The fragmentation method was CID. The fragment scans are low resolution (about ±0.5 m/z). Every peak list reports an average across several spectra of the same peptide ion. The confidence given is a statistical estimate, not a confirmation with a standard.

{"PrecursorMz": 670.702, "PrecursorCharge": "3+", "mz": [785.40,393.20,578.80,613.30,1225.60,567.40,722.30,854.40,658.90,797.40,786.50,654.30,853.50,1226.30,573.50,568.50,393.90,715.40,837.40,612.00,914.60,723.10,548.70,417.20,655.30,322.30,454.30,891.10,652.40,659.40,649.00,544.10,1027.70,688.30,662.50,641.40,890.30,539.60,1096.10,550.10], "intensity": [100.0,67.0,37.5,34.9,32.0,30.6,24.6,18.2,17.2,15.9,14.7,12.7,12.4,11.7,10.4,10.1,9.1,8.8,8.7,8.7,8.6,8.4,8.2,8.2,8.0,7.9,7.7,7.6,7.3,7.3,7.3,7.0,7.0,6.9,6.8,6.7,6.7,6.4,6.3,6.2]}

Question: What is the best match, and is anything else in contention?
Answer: LLNLITWELEPDGVLER
Match probability: 99%

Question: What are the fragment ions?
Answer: 785.40: y7 | 393.20: y7++ | 578.80: y10++ | 613.30: b10++ | 1225.60: b10 | 567.40: b5 | 722.30: y12++ | 854.40: b7 or b15++ | 797.40: b14++ | 786.50: y7 isotope | 573.50: y5 | 568.50: b5 isotope | 837.40: b7-NH3 | 914.60: y8 | 548.70: b9++ | 417.20: y3 | 454.30: b4 | 1027.70: y9 | 688.30: y6

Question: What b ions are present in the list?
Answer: b4, b5, b9, b10 and b14.

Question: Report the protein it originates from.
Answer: Dickkopf-related protein 3 (DKK3, Q90839), residues 240 to 256.

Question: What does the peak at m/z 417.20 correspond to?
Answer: The peak at m/z 417.20 comes from y3, that is, the last 3 residues (LER), charge 1+.